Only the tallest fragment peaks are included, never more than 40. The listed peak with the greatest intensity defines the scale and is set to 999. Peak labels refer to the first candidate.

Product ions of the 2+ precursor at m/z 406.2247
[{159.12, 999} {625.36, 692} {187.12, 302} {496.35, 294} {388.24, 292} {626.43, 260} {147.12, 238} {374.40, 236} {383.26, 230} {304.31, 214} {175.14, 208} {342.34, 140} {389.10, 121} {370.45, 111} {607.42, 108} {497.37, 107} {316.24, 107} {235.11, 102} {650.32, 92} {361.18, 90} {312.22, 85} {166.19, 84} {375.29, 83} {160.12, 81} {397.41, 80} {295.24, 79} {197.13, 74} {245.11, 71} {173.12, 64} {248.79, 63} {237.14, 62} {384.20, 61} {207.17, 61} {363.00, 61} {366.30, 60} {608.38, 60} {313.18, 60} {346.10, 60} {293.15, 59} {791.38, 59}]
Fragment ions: {"a2": 159.12, "y5": 625.36, "b2": 187.12, "y4": 496.35, "y5 iso1": 626.43, "y3": 383.26, "y5-H2O 2+": 304.31, "y1": 175.14, "y5-H2O": 607.42, "y4 iso1": 497.37, "b3": 316.24, "y2": 312.22, "parent-H2O 2+": 397.41, "y2-NH3": 295.24, "y4 2+": 248.79, "y3 iso1": 384.20, "y3-NH3": 366.30}
Plausible peptides:
- SVELAHR (confident, 99%)
Mods: none
Theoretical neutral mass: 810.4348 Da
Precursor error: +0.1 ppm
Share of listed intensity explained: 63%
Backbone bonds with an ion: 5 of 6
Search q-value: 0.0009
Order not shown by the fragments: S1-V2

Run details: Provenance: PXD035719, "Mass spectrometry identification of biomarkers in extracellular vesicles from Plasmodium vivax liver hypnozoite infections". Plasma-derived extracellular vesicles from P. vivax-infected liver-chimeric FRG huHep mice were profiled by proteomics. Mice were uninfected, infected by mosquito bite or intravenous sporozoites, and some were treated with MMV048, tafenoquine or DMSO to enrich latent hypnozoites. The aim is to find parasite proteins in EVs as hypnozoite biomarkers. Conditions of this sample: material: plasma extracellular vesicles. The peptides result from digestion with trypsin. Which instrument and fragmentation? Orbitrap Fusion Lumos and HCD. Fragment m/z values are accurate only to about 0.5.